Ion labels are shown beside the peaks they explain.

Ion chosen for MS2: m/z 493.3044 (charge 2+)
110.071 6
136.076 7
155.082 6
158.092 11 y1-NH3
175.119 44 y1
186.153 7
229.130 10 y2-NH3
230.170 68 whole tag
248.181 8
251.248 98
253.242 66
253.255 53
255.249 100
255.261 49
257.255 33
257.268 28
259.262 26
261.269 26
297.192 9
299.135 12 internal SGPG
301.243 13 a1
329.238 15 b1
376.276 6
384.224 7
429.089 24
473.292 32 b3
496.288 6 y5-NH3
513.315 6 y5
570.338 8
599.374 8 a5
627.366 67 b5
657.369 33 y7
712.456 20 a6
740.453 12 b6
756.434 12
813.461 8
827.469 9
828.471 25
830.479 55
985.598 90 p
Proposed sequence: (tmt)-VSGPGIAR
P(correct): 99%
Alternatives: none close
Monoisotopic mass: 984.5919 Da; Mass error: +2.4 ppm; Cleavages seen: 5 of 7; Protein match: Calponin-homology (CH) domain-containing protein (A0A3Q2E459); Position in protein: 607-614

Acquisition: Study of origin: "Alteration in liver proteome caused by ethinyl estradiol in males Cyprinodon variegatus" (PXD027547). Species of origin: Cyprinodon variegatus. Experimental condition: run type: fraction series; material: liver; sex: male; TMT mix: 5 ethinyl estradiol 100 ng/L pools and 5 solvent control (DMSO) pools; time: 7 days exposure. enzyme=trypsin. Note that the instrument was LTQ Orbitrap Elite.